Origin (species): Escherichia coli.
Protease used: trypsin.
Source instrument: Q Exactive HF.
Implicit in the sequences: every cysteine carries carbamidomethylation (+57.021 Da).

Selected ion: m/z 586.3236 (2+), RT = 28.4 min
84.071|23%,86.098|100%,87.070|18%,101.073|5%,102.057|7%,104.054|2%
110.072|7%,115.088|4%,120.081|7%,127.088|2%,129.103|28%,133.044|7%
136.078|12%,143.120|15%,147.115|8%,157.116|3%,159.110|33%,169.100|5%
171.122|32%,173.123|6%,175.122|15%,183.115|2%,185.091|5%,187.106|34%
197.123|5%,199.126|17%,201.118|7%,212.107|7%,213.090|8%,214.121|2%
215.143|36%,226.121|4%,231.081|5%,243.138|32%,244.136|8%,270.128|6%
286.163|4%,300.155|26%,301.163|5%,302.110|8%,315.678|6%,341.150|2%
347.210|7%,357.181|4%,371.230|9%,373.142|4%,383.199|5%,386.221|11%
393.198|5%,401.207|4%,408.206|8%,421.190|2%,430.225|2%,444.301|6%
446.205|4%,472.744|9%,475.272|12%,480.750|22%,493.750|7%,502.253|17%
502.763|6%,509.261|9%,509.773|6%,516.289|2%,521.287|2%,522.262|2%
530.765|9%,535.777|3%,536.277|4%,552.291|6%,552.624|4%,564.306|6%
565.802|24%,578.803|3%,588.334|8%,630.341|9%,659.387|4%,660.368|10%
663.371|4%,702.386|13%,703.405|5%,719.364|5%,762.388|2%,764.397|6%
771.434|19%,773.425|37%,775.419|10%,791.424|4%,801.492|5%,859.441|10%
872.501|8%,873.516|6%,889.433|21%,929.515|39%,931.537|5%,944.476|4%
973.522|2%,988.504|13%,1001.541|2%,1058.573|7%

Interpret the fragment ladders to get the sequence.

Given a precursor m/z of 586.3236 and a charge of 2+, the neutral mass equals 1170.633 Da.

y series, read from the C-terminus, beginning at water plus a proton (19.018):
y1 175.122: +156.104 = R
y3 347.210: +172.088 = maybe A + T; order not shown
y4 475.272: +128.062 = Q
y6 702.386: +227.114 = maybe L/I + N, or Q + V; order not shown
y7 773.425: +71.039 = A
y8 872.501: +99.076 = V
y9 929.515: +57.014 = G
y10 1058.573: +129.058 = E
Difference between MH+ and the last y ion: 113.07 = L/I

b-ion series, N-terminus onward, starting at 1.007 (a proton):
b2 243.138: +242.131 = maybe E + L/I, or K + N; order not shown
b3 300.155: +57.017 = G

So far the sequence reads LEGVA<gap 227.114>Q<gap 172.088>R, with masses in place of the unread parts. I and L are not distinguished.

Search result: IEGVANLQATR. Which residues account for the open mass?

NL accounts for the 227.114 gap (calc. 227.127).
AT accounts for the 172.088 gap (calc. 172.085).
Calculated mass 1170.636 Da; observed 1170.633 Da.

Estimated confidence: 0.99
Peak labels:
* 86.098 = Imm-L/I
* 101.073 = Imm-Q
* 102.057 = Imm-E
* 175.122 = y1
* 215.143 = a2
* 243.138 = b2
* 286.163 = y5-NH3++
* 300.155 = b3
* 347.210 = y3
* 357.181 = int. EGVA
* 475.272 = y4
* 702.386 = y6
* 773.425 = y7
* 872.501 = y8
* 929.515 = y9
* 1058.573 = y10